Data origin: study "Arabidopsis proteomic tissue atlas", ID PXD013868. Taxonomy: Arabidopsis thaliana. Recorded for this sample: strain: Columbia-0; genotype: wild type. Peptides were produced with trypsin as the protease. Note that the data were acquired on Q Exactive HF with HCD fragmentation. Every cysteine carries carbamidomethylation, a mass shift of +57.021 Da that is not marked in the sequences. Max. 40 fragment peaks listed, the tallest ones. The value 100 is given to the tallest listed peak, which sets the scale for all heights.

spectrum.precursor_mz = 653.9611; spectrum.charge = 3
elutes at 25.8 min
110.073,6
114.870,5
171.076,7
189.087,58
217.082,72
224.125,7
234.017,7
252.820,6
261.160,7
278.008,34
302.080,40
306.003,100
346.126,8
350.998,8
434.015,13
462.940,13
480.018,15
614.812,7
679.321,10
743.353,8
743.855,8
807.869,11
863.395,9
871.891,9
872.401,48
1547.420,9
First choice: SEEEQEEGYRKP(+15.99)SYGR - 35%
Precursor neutral mass: 1958.861 Da
Assignments:
110.073,6 n/a
114.870,5 n/a
171.076,7 n/a
189.087,58 a2
217.082,72 b2
224.125,7 n/a
234.017,7 n/a
252.820,6 n/a
261.160,7 n/a
278.008,34 n/a
302.080,40 n/a
306.003,100 n/a
346.126,8 b3
350.998,8 n/a
434.015,13 n/a
462.940,13 n/a
480.018,15 n/a
614.812,7 y10++
679.321,10 y11++
743.353,8 y12++
743.855,8 y12++ isotope
807.869,11 y13++
863.395,9 y14-H2O++
871.891,9 n/a
872.401,48 y14++
1547.420,9 n/a